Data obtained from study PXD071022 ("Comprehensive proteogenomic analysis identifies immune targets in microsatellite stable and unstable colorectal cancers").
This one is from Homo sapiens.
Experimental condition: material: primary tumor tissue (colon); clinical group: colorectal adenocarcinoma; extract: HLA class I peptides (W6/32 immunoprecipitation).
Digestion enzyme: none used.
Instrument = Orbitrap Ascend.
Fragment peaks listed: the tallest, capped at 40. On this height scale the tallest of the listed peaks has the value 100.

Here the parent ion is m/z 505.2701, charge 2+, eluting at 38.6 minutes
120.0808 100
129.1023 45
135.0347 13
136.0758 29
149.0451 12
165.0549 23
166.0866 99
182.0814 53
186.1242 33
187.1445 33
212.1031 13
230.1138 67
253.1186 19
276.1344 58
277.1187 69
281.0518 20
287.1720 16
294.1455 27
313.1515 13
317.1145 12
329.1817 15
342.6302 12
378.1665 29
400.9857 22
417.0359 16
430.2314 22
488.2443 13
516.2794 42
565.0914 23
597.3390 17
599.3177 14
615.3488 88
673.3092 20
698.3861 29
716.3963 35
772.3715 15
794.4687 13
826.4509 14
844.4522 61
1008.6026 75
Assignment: GKTTQVTQF
Posterior probability: 0.99
Formula: C44H72N12O15
Calculated monoisotopic mass: 1008.5240 Da
Precursor error: +1.6 ppm
Share of listed intensity explained: 63%
Bond coverage: 6 of 8
Measured neutral mass: 1008.526 Da
Order not shown by the fragments: G1-K2, T4-Q5
Explained peaks:
120.0808 100 imm. F
129.1023 45 unknown
135.0347 13 unknown
136.0758 29 unknown
149.0451 12 unknown
165.0549 23 unknown
166.0866 99 y1
182.0814 53 unknown
186.1242 33 b2
187.1445 33 unknown
212.1031 13 int(TQ-H2O)
230.1138 67 int(TQ)
253.1186 19 unknown
276.1344 58 y2-H2O
277.1187 69 y2-NH3
281.0518 20 unknown
287.1720 16 b3
294.1455 27 y2
313.1515 13 unknown
317.1145 12 unknown
329.1817 15 int(TQV)
342.6302 12 unknown
378.1665 29 y3-NH3
400.9857 22 unknown
417.0359 16 unknown
430.2314 22 int(TTQV)
488.2443 13 unknown
516.2794 42 b5
565.0914 23 unknown
597.3390 17 b6-H2O
599.3177 14 unknown
615.3488 88 b6
673.3092 20 unknown
698.3861 29 b7-H2O
716.3963 35 b7
772.3715 15 unknown
794.4687 13 unknown
826.4509 14 b8-H2O
844.4522 61 b8
1008.6026 75 unknown